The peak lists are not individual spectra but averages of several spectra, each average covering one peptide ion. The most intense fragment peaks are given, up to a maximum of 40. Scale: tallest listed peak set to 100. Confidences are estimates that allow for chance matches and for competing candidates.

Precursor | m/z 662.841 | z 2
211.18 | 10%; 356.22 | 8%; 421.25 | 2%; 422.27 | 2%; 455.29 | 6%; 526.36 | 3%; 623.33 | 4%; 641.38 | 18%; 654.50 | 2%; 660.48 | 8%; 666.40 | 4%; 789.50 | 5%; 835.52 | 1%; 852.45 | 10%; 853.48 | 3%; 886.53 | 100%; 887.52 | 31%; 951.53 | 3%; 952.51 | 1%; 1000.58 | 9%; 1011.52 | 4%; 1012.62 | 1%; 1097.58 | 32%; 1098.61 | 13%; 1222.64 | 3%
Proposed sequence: LNPNPEEVADVK, probable
Theoretical neutral mass: 1323.6670 Da; Matched intensity: 75%; Bond coverage: 5 of 11; Stretches of unproven order: L1-N2, E7-K12
Fragment annotation: b2-NH3 211.18, b4-H2O 421.25, b4-NH3 422.27, y6 660.48, y7 789.50, y8 886.53, y8 isotope 887.52, y9 1000.58, y10 1097.58, y10 isotope 1098.61

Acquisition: The sample was taken from Zea mays. Fragmentation method: HCD. Fragment tolerance: 0.5 m/z.